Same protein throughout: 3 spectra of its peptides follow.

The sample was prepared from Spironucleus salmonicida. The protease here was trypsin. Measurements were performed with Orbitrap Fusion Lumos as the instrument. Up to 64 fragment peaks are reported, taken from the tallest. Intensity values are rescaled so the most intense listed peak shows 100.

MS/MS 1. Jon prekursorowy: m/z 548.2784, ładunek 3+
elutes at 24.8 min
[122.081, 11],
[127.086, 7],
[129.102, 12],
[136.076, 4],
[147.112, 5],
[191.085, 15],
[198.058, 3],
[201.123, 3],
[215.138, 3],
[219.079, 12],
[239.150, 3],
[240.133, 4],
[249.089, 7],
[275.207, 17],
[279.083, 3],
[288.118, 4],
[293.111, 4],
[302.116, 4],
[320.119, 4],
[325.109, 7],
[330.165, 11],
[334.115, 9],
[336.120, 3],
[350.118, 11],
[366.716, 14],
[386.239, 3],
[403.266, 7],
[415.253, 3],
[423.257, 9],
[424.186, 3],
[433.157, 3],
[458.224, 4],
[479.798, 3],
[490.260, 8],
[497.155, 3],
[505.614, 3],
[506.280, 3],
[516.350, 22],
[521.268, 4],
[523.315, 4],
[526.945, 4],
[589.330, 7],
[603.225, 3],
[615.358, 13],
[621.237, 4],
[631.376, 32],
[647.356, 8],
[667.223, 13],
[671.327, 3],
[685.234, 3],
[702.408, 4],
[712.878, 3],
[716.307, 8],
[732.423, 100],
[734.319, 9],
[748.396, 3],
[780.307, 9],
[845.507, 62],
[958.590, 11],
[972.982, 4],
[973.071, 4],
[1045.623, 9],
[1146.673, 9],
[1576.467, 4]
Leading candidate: M(ox)AMM(ox)TSIITDLQKK - 99%
What each peak is: 732.423 y6; 845.507 y7; 631.376 y5; 516.350 y4; 275.207 y2; 191.085 a2; 366.716 y6^2+; 615.358 y11-CH4SO^2+; 667.223 b6-H2O; 219.079 b2; 129.102 y1-H2O; 350.118 b3; 958.590 y8; 330.165 internal ITD; 734.319 b7-CH4SO; 1045.623 y9; 423.257 y7^2+; 1146.673 y10; 780.307 b7-H2O; 647.356 y11^2+; 249.089 internal M(ox)T; 403.266 y3; 147.112 y1; 523.315 y9^2+; 526.945 prec-CH4SO^3+; 621.237 b6-CH4SO; 458.224 internal TDLQ; 497.155 b4; 748.396 y13^2+; 479.798 y8^2+; 201.123 internal SI; 712.878 y12^2+; 433.157 b4-CH4SO; 215.138 internal IT; 279.083 internal MM(ox); 685.234 b6; 386.239 y3-NH3; 336.120 internal M(ox)TS; 415.253 internal TSII

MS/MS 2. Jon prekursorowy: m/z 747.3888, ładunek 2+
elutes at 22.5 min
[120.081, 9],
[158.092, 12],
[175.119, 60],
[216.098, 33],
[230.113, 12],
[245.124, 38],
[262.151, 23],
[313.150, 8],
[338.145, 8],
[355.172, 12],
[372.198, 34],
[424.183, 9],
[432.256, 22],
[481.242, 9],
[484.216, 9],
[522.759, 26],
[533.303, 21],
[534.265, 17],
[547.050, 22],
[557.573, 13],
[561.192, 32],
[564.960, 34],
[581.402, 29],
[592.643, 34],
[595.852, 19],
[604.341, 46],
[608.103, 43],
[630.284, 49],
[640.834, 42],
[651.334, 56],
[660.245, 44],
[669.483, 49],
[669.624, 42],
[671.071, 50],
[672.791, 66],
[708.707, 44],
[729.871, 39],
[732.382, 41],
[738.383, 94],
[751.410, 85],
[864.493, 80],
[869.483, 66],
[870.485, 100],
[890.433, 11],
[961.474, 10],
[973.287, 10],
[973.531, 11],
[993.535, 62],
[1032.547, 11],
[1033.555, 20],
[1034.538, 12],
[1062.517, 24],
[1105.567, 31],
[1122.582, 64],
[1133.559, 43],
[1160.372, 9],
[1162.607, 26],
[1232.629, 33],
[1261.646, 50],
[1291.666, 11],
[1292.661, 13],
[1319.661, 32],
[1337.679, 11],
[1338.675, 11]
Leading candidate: SQREEIFATAVSR - 99%
What each peak is: 738.383 prec-H2O^2+; 751.410 y7; 864.493 y8; 1122.582 y10; 993.535 y9; 175.119 y1; 1261.646 y11-NH3; 630.284 b5; 604.341 y6; 1133.559 b10; 245.124 y2-NH3; 372.198 b3; 1232.629 b11; 216.098 b2; 1319.661 b12; 1105.567 a10; 522.759 b9-H2O^2+; 1062.517 b9; 262.151 y2; 432.256 y4; 533.303 y5; 1292.661 a12 iso1; 355.172 b3-NH3; 158.092 y1-NH3; 890.433 b7; 1291.666 a12; 961.474 b8; 484.216 b4-NH3; 481.242 b8^2+; 120.081 Imm-F

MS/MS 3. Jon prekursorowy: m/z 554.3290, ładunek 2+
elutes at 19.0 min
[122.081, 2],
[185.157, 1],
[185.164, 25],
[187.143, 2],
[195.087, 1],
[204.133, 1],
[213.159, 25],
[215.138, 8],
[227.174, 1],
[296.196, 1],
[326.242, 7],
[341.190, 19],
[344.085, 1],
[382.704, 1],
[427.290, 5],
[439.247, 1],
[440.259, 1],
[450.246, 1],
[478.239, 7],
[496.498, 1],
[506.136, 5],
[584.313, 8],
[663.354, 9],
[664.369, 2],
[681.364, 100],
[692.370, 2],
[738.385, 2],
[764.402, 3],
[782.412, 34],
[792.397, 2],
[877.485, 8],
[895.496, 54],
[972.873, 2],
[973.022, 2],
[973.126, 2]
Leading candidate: VILTPGSVHGK - 99%
What each peak is: 681.364 y7; 895.496 y9; 782.412 y8; 213.159 b2; 185.164 a2; 341.190 y3; 663.354 y7-H2O; 584.313 y6; 877.485 y9-H2O; 215.138 internal LT; 326.242 b3; 478.239 internal PGSVH; 427.290 b4; 764.402 y8-H2O; 187.143 internal LT-CO; 440.259 y4; 204.133 y2; 439.247 y9-H2O^2+; 382.704 y8-H2O^2+; 227.174 internal IL; 195.087 internal HG

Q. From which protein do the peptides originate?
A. Clathrin heavy chain (SS50377_14164, V6LQ88).